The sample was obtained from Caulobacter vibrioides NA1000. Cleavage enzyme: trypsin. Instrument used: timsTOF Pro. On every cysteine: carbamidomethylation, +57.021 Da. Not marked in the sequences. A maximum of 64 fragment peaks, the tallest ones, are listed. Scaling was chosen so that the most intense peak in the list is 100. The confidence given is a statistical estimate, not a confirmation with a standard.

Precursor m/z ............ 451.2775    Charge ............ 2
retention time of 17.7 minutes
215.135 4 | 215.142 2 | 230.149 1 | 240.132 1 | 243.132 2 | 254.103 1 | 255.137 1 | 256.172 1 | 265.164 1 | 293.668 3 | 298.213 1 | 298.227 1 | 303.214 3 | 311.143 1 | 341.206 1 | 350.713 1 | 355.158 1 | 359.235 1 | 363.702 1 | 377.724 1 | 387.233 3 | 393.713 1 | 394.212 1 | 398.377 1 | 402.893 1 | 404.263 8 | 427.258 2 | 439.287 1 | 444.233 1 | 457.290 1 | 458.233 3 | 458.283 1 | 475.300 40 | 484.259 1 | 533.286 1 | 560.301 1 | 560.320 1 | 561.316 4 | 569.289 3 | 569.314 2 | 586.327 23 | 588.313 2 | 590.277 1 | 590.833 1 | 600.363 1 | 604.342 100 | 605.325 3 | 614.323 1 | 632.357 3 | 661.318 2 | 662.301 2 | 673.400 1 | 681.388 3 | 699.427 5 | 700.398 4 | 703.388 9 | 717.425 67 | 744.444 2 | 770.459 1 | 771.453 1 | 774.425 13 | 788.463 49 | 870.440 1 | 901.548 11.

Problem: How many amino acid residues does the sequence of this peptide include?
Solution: Residue count: 8.

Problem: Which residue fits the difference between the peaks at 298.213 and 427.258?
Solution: Spacing 129.045 -> glutamate (E), residue mass 129.043.

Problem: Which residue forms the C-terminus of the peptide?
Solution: Arginine, written R.

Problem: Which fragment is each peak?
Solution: 303.214 = y(2) | 404.263 = y(3) | 475.300 = y(4) | 604.342 = y(5) | 717.425 = y(6) | 788.463 = y(7) | 298.213 = b(3) | 427.258 = b(4) | 387.233 = y(3)-NH3 | 457.290 = y(4)-H2O | 586.327 = y(5)-H2O | 293.668 = y(5)-H2O²⁺ | 700.398 = y(6)-NH3 | 770.459 = y(7)-H2O | 901.548 = parent | 230.149 = internal-TK | 243.132 = internal-IE

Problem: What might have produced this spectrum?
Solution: LAIEATKR
Estimated probability: 99%